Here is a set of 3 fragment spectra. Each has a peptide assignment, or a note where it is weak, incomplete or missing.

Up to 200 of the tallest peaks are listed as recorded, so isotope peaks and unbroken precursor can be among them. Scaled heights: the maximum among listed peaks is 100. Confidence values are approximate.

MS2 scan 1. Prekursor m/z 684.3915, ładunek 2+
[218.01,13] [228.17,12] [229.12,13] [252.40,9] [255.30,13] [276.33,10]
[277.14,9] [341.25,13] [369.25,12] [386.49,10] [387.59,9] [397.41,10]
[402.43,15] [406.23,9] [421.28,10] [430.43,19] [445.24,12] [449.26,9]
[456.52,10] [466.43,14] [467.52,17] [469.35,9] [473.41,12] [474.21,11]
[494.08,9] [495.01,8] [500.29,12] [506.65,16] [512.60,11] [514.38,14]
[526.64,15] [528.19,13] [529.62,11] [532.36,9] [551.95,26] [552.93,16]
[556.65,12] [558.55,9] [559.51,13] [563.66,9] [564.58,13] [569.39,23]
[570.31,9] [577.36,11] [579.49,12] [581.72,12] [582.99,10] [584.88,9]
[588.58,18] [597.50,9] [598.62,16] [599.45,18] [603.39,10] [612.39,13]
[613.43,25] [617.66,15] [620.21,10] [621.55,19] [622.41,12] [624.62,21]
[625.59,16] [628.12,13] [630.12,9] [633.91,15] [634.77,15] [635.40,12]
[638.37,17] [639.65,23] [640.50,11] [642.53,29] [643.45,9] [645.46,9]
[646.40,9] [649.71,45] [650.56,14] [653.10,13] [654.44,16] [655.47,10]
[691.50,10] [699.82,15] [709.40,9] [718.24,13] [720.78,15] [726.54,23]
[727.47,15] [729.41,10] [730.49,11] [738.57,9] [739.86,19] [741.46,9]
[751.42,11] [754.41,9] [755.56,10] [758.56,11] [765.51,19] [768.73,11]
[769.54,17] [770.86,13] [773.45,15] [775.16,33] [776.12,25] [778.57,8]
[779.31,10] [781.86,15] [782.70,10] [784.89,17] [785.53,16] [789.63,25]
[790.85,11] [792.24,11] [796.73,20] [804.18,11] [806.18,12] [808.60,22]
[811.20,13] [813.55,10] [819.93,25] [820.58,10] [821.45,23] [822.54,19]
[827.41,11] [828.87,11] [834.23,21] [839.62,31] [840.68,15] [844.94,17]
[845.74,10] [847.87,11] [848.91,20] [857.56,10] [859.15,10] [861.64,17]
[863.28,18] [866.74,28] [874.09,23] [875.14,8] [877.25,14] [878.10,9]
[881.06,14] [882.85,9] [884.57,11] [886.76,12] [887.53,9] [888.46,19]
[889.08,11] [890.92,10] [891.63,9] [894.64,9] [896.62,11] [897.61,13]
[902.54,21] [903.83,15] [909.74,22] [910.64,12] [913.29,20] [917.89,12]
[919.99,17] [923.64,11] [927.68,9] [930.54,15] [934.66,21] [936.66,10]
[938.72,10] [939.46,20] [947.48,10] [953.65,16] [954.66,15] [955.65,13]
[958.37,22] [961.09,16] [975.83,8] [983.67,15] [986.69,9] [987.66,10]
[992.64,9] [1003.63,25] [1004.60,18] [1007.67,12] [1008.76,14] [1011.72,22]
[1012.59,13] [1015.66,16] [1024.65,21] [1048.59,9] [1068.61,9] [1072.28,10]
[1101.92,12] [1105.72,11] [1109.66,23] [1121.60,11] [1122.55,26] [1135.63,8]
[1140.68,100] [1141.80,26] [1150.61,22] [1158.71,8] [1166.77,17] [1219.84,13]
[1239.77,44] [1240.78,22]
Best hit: KVE(+57.02)DLFLTFAK
P(correct): 50%
Other candidates: KVED(+57.02)LFLTFAK, probability 25%
The site of the modification is ambiguous.
Peak assignments (first sequence): 466.43: y4+ | 579.49: y5+ | 642.53: b5+ | 643.45: b5+ isotope | 726.54: y6+ | 839.62: y7+ | 840.68: y7+ isotope | 884.57: b7-H2O+ | 902.54: b7+ | 954.66: y8+ | 1003.63: b8+ | 1004.60: b8+ isotope | 1140.68: y9+ | 1141.80: y9+ isotope | 1239.77: y10+ | 1240.78: y10+ isotope

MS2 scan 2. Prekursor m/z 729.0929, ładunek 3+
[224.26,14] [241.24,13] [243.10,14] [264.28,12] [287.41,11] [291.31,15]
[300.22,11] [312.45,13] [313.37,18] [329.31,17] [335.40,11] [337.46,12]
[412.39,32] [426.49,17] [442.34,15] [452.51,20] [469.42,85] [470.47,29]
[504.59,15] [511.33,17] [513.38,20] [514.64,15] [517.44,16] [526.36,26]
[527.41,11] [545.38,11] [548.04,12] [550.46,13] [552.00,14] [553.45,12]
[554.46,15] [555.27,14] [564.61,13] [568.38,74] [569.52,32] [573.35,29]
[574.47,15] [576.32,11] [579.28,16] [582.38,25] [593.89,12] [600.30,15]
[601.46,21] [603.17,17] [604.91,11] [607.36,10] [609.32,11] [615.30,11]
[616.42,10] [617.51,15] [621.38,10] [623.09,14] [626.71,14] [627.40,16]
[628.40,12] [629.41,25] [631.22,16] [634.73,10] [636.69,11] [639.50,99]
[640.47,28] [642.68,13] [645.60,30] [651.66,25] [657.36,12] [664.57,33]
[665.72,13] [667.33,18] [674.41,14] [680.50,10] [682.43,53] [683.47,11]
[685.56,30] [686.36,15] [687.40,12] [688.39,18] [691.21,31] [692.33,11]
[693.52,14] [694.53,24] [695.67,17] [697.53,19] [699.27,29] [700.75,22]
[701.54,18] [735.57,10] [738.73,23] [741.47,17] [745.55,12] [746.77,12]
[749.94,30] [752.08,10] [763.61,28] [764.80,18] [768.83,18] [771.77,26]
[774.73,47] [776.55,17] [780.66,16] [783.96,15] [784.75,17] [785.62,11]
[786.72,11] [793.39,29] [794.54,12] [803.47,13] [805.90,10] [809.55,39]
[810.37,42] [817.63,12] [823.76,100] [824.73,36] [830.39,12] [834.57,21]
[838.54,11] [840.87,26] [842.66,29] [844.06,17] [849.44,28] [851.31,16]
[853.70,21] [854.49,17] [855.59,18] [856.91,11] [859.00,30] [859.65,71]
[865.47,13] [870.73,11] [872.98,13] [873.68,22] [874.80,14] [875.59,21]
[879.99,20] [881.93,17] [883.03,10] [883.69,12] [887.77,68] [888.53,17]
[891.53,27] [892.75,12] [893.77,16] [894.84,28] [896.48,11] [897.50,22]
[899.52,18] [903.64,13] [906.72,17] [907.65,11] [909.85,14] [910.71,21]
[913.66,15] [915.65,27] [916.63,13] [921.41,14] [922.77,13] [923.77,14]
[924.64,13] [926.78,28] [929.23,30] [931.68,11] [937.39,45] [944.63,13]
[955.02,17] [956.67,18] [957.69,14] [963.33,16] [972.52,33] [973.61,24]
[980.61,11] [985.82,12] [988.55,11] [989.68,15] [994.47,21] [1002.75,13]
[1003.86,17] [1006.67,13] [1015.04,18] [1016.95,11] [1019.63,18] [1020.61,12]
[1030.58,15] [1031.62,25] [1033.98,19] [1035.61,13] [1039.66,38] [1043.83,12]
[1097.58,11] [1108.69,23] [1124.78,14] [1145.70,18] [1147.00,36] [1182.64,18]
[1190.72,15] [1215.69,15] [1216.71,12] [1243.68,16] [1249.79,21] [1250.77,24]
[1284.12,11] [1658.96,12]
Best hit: VTQLASYFEPLILAAVGVASK(+8.01)
P(correct): 99%
Other candidates: none found
Source protein: Talin-2 (Tln2, Q71LX4); Protein's organism: Mus musculus
Peak assignments: 224.26: y2-H2O+ | 313.37: y3+ | 329.31: b3+ | 412.39: y4+ | 442.34: b4+ | 469.42: y5+ | 470.47: y5+ isotope | 513.38: b5+ | 550.46: y6-H2O+ | 568.38: y6+ | 569.52: y6+ isotope | 639.50: y7+ | 640.47: y7+ isotope | 693.52: y8-NH3+ | 738.73: b13++ | 745.55: b7-H2O+ | 763.61: b7+ | 764.80: b7+ isotope | 809.55: b15++ | 823.76: y9+ | 824.73: y9+ isotope | 887.77: b17++ | 929.23: y18++ | 937.39: b18++ | 972.52: b19++ | 1039.66: b9+ | 1043.83: y20++ | 1147.00: y12+ | 1249.79: b11+

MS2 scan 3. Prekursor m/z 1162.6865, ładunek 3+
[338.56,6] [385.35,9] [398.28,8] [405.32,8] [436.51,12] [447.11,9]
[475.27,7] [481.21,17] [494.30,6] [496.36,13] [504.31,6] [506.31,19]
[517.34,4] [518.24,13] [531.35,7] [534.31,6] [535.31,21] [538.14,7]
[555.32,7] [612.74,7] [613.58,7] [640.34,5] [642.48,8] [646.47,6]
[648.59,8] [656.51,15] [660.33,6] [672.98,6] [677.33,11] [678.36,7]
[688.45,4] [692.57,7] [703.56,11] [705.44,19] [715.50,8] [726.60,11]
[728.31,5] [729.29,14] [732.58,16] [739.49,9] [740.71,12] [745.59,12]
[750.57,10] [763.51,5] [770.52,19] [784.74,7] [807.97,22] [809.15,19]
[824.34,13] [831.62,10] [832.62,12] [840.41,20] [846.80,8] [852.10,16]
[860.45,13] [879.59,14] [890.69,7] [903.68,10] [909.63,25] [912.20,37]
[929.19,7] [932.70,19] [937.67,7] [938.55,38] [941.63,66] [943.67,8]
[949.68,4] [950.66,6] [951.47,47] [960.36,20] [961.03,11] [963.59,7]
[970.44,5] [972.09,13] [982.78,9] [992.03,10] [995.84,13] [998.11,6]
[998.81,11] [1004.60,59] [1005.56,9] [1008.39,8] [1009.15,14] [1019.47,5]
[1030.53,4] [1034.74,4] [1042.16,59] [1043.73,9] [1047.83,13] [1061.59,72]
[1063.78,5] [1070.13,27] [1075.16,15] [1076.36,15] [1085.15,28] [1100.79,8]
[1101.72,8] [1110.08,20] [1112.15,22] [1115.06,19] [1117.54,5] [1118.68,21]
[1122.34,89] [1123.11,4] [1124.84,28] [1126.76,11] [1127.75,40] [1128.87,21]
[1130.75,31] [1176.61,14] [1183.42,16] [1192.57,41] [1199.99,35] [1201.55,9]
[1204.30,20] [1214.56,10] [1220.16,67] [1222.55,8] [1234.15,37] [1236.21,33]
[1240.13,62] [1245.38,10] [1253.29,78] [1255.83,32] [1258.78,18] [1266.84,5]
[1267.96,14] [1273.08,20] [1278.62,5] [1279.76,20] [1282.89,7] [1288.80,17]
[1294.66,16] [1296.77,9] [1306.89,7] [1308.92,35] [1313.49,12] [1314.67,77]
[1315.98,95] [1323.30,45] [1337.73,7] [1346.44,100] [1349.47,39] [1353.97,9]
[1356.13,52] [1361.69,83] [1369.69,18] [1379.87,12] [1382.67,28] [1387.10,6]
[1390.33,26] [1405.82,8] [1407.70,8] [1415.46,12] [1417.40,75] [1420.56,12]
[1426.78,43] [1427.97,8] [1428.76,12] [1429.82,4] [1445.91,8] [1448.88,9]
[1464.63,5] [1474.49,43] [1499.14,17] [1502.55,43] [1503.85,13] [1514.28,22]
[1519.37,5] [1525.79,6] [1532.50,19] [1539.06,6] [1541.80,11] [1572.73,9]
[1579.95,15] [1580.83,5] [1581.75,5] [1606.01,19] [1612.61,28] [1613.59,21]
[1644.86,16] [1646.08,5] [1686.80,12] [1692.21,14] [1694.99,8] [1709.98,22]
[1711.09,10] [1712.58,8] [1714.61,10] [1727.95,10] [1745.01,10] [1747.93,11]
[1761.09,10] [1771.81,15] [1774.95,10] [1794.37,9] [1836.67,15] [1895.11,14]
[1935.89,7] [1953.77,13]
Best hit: C(+57.02)LLFC(+57.02)LLSWGLPSFVVILLILILRGIYHR with an M+1 precursor
P(correct): 45%
Other candidates: none found
Peak assignments: 475.27: y3+ | 534.31: b4+ | 846.80: y14++ | 1061.59: y18++ | 1240.13: y21++ | 1692.21: y14+ | 1694.99: b14+

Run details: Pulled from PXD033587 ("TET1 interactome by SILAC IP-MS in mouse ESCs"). Taxonomy: Mus musculus. FLAG immunoprecipitation, SDS elution, SDS-PAGE with 5-7 gel slices per lane, trypsin digestion; nano reverse-phase C18 LC, LTQ-Orbitrap Velos with CID; SILAC light versus heavy (Lys6 or Lys8/Arg10) label swap. The protein sample was treated with trypsin for digestion. Instrument used: LTQ Orbitrap Velos. Fragmentation used: CID. The fragment scans are low resolution (about ±0.5 m/z).